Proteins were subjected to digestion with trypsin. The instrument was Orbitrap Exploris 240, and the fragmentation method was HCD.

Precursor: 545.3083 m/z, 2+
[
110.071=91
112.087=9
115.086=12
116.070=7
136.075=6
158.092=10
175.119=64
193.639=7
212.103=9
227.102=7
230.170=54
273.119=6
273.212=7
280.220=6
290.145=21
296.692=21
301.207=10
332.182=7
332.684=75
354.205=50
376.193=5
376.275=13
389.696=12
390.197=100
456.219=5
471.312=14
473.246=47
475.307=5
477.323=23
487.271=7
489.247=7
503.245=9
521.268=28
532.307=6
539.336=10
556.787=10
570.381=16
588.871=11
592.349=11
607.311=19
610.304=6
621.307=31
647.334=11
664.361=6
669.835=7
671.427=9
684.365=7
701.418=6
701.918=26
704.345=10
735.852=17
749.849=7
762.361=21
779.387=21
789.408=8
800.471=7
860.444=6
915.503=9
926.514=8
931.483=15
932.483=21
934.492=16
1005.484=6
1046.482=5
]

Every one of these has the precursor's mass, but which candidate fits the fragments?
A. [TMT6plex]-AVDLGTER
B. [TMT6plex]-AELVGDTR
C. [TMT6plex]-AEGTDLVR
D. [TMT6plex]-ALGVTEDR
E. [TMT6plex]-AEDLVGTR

Answer: D
Ion types: b and y; matched: 4 for A, 4 for B, 5 for C, 9 for D and 4 for E.

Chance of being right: 0.99
Assignments: 175.119 [y1], 290.145 [y2], 789.408 [y7], 301.207 [b1], 471.312 [b3], 570.381 [b4], 671.427 [b5], 800.471 [b6], 915.503 [b7], 158.092 [y1-NH3], 273.119 [y2-NH3], 273.212 [a1], 112.087 [immonium R-NH3], 230.170 [cleaved tag]
Probable co-eluting peptide: [TMT6plex]-RYDDPEVQK[TMT6plex]DTK[TMT6plex] [z=4] - 376.275 [y1], 477.323 [y2], 592.349 [y3], 664.361 [b3], 779.387 [b4], 1005.484 [b6]